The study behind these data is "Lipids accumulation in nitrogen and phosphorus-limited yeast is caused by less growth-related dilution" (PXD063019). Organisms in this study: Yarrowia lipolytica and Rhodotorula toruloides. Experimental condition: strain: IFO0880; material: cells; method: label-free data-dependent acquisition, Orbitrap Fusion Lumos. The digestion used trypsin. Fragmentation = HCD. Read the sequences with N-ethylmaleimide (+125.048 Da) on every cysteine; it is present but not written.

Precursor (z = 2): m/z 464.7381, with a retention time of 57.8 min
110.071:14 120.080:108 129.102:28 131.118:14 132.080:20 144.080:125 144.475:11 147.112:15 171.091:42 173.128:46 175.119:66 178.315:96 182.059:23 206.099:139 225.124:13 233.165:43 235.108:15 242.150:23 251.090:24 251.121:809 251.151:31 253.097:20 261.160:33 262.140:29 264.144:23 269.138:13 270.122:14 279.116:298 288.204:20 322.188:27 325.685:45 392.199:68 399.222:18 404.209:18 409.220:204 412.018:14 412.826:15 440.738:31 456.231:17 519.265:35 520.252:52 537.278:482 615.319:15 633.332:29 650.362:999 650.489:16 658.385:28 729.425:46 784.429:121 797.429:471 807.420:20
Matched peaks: 175.12 y1 | 322.19 y2 | 409.22 y3 | 537.28 y4 | 269.14 y4 2+ | 650.36 y5 | 325.69 y5 2+ | 797.43 y6 | 399.22 y6 2+ | 279.12 b2 | 392.20 b3 | 520.25 b4 | 519.27 y4-H2O | 633.33 y5-NH3 | 251.12 a2 | 456.23 precursor-NH3 2+ | 233.17 int(FL-CO) | 235.11 int(SF) | 242.15 int(LQ) | 261.16 int(FL) | 120.08 imm. F
Peptide call: MFLQSFR, 99%
Mods: none | Monoisotopic mass: 927.4637 Da | Precursor mass error: -2.2 ppm | Explained intensity: 78% | Bond coverage: 6 of 6 | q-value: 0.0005 | Order not fixed by the main ion series: none